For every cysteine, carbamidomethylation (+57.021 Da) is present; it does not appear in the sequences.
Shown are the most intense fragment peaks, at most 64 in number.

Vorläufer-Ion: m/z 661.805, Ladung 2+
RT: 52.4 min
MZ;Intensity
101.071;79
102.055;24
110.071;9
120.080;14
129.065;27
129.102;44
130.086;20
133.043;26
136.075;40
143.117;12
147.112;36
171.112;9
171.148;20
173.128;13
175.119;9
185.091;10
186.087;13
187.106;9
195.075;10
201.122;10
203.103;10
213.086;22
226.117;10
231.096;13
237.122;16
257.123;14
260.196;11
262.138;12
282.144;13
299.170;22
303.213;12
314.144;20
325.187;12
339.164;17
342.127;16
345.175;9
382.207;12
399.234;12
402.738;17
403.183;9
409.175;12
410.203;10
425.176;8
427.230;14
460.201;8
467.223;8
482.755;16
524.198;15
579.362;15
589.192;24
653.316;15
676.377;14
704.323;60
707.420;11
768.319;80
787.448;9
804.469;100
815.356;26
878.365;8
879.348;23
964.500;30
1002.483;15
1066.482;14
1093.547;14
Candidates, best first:
* GAQGLQPFDM(ox)DK 99%
Modified residues: oxidation on M10 | Formula: C56H87N15O20S | Theoretical neutral mass: 1321.5973 Da | Bonds covered: 9 of 11 | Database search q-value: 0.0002 | Neutral mass: 1321.595 Da
Peak assignments:
m/z 101.071: a2
m/z 120.080: imm F
m/z 129.065: b2
m/z 129.102: y1-18
m/z 130.086: y1-17
m/z 147.112: y1
m/z 257.123: b3
m/z 262.138: y2
m/z 299.170: int QGL
m/z 314.144: b4
m/z 345.175: y3-64
m/z 399.234: a5
m/z 409.175: y3
m/z 410.203: b5-17
m/z 427.230: b5
m/z 460.201: y4-64
m/z 524.198: y4
m/z 704.323: y6-64
m/z 768.319: y6
m/z 878.365: y7-18
m/z 879.348: y7-17
m/z 1002.483: y9-64
m/z 1066.482: y9

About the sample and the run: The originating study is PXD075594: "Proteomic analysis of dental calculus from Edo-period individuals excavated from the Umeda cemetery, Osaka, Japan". Sample conditions: organism: Homo sapiens; material: dental calculus (archaeological). Protein digestion was performed with trypsin. These are HCD spectra acquired on Q Exactive Plus.